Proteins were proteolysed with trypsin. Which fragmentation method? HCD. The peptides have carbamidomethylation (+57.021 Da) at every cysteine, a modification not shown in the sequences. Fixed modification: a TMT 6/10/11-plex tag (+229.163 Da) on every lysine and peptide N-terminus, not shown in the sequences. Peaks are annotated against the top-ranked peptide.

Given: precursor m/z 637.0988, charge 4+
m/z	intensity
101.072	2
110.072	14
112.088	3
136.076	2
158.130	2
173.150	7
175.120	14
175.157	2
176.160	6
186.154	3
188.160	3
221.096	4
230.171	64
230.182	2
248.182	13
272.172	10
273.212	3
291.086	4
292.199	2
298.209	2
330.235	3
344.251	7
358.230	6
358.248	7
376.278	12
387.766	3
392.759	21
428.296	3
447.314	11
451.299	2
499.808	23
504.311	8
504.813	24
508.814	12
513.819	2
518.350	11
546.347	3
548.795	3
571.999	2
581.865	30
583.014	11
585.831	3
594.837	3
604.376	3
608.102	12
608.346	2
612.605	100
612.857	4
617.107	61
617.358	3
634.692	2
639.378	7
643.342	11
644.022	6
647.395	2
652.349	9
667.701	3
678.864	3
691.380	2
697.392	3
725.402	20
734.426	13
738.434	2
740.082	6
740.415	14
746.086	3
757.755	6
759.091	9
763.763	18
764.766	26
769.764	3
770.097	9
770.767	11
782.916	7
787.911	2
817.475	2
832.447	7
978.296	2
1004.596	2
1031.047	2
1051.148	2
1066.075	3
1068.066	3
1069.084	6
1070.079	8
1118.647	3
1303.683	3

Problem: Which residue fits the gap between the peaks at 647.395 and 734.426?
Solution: Difference 87.031, in line with serine (S) (residue mass 87.032).

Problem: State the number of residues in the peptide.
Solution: Its length is 15 residues.

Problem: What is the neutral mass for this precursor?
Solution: It is 2544.366 Da, since (m/z − 1.00728) × 4 gives that value.

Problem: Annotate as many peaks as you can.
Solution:
376.278,y1+
447.314,y2+
518.350,y3+
647.395,y4+
734.426,y5+
546.347,y6++
581.865,y7++
639.378,y8++
725.402,y10++
782.916,y11++
832.447,y12++
358.230,b1+
358.248,b2++
548.795,b5++
392.759,b3-H3PO4++
499.808,b5-H3PO4++
585.831,b7-H3PO4++
643.342,b8-H3PO4++
678.864,b9-H3PO4++
330.235,a1+
612.605,parent-H3PO4++++
101.072,immonium Q
230.171,tag ion
612.857,parent-H3PO4++++ isotope

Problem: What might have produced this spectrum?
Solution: QKS[Phospho]VDGDDAKSEAAK [99%]